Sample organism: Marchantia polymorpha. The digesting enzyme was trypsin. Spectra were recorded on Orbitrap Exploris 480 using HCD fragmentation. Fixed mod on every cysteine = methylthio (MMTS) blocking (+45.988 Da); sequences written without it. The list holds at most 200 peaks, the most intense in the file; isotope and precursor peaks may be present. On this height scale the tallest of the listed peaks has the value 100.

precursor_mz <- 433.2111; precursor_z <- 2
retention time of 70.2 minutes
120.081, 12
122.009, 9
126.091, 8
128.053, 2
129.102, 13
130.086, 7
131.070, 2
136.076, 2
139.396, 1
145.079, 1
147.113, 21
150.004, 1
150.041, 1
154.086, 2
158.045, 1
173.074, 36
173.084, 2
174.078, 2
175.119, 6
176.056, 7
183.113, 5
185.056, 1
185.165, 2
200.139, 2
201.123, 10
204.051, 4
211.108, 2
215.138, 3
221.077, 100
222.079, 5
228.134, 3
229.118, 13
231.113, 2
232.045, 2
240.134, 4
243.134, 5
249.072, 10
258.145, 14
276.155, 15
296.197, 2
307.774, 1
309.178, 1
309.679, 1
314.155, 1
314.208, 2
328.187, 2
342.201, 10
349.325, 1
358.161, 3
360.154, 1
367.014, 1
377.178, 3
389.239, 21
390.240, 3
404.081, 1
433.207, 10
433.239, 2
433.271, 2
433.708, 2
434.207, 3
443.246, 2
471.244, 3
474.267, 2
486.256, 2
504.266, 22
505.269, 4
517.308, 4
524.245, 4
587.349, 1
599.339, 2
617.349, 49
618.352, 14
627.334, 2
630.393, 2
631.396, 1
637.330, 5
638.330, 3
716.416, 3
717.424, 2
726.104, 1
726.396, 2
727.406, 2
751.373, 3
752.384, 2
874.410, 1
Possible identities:
* CVIDLEK [99%]
Mods: only the fixed ones
Calculated monoisotopic mass: 864.4085 Da
Precursor error: -1.0 ppm
Bonds covered: 6 of 6
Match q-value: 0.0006
Measured neutral mass: 864.408 Da
Assignments:
* 147.113 = y1
* 276.155 = y2
* 389.239 = y3
* 504.266 = y4
* 617.349 = y5
* 309.178 = y5++
* 716.416 = y6
* 249.072 = b2
* 129.102 = y1-H2O
* 130.086 = y1-NH3
* 258.145 = y2-H2O
* 486.256 = y4-H2O
* 599.339 = y5-H2O
* 122.009 = a1
* 221.077 = a2
* 201.123 = ID-CO internal
* 215.138 = LE-CO internal
* 229.118 = ID internal
* 243.134 = LE internal
* 328.187 = VID internal
* 342.201 = IDL internal
* 358.161 = DLE internal
* 471.244 = IDLE internal
* 222.079 = a2 iso1
* 390.240 = y3 iso1
* 505.269 = y4 iso1
* 618.352 = y5 iso1
* 717.424 = y6 iso1